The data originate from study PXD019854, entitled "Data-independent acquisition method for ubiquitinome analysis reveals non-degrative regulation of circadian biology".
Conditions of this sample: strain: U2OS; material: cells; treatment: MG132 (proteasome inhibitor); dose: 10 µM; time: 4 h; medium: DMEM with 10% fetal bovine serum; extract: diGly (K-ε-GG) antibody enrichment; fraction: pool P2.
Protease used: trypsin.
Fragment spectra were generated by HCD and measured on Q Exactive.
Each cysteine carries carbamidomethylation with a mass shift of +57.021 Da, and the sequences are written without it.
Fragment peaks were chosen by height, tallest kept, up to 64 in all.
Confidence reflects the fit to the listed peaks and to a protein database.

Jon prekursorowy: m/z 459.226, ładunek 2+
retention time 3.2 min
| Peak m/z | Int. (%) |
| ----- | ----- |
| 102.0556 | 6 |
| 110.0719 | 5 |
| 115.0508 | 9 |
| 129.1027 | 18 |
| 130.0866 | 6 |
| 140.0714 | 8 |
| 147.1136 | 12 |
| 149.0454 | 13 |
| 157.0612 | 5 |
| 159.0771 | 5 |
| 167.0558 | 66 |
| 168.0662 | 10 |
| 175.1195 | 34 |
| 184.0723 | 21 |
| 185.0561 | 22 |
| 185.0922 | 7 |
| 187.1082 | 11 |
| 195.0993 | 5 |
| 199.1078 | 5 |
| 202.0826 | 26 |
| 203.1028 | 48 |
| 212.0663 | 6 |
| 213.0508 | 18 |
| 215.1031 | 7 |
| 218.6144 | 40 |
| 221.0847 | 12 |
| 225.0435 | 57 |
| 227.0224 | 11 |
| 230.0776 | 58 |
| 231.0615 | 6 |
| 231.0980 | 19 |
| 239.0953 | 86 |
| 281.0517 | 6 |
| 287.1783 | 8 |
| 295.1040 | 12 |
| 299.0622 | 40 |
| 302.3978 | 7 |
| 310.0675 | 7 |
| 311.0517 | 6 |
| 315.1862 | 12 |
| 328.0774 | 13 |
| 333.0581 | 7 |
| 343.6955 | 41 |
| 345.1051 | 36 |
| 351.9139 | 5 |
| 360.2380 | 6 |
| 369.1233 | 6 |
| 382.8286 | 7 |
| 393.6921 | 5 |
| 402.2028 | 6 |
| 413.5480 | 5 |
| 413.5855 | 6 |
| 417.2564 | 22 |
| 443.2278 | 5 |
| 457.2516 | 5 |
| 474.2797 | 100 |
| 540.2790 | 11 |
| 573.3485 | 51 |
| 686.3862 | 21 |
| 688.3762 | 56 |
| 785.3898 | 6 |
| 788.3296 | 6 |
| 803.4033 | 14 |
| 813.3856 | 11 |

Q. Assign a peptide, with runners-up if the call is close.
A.
1. NDDVGK[GG]R (0.99)

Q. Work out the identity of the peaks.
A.
  175.1195 y1
  202.0826 a2
  212.0663 b2-H2O
  213.0508 b2-NH3
  230.0776 b2
  287.1783 y4²⁺
  328.0774 b3-NH3
  345.1051 b3
  393.6921 y6-NH3²⁺
  402.2028 y6²⁺
  417.2564 y2
  457.2516 y3-NH3
  474.2797 y3
  573.3485 y4
  688.3762 y5
  785.3898 y6-H2O
  803.4033 y6

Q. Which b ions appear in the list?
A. b2 and b3.

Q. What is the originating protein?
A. Probable ATP-dependent RNA helicase DDX60-like (DDX60L, Q5H9U9), residues 1116 to 1122.

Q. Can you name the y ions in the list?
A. y1, y2, y3, y4, y5 and y6.